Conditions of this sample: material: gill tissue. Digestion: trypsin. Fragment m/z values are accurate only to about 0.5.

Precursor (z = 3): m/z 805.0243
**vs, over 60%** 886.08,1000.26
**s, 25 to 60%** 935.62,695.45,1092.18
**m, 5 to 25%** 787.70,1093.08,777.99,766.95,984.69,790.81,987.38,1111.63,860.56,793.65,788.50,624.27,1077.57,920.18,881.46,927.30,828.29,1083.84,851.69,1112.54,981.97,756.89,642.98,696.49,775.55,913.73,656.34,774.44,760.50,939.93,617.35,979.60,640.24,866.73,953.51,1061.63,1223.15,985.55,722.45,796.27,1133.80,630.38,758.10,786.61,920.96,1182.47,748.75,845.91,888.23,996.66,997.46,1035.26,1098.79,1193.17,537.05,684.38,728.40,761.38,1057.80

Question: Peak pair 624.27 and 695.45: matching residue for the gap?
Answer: Observed 71.18, residue mass 71.04, matched to alanine (A).

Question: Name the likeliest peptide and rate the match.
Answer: TENTEVEKNWADDWASNEFK
P(correct): 0.99

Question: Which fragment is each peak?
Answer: 624.27 y5, 656.34 b6-18, 695.45 y6, 696.49 y6 iso1, 728.40 y18^3+, 766.95 b13^2+, 881.46 y7, 920.18 y15^2+, 984.69 y16^2+, 1035.26 y17^2+, 1092.18 y18^2+, 1111.63 y9, 1112.54 y9 iso1, 1182.47 y10

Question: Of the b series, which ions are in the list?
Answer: b13.

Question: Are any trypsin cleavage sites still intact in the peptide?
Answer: Cleavage was missed after K8, for a total of 1.

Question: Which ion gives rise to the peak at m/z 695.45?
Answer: Identity of m/z 695.45: y6 - the last 6 residues (ASNEFK), charge 1+.